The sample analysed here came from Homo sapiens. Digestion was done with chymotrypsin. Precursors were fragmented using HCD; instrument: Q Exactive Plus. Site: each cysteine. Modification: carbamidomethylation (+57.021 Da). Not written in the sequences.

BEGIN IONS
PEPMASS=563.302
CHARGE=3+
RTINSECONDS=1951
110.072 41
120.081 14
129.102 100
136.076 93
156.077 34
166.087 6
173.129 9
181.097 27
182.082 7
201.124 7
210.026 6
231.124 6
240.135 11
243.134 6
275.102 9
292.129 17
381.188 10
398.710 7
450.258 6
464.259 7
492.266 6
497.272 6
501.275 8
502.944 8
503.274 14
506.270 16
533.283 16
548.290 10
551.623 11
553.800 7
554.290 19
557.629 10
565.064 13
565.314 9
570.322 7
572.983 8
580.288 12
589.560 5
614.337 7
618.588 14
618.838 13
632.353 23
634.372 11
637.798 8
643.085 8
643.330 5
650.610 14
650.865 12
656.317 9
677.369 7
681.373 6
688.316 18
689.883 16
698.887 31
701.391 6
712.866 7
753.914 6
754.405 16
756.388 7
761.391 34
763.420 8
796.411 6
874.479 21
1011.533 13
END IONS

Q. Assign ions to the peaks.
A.
Imm-Y	136.076
Imm-H	110.072
y6	761.391
y11²⁺	698.887
y5	632.353
y7	874.479
b2	292.129
y4	533.283
y11-H2O²⁺	689.883
y12-NH3²⁺	754.405
y8²⁺	506.270
y8	1011.533
y10²⁺	634.372
precursor-NH3³⁺	557.629
b2-NH3	275.102
y5-H2O	614.337
b6-H2O²⁺	398.710
y9²⁺	570.322
b5	677.369
b7²⁺	464.259
y8-H2O²⁺	497.272
y12-H2O²⁺	753.914
b6-H2O	796.411
int. LE	243.134

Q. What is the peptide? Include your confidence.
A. YQEKKHLEVARTW
Conf.: 0.99

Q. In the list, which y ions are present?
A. y4, y5, y6, y7, y8, y9, y10 and y11.

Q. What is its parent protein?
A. Superkiller complex protein 3 (SKIC3, Q6PGP7), residues 127 to 139.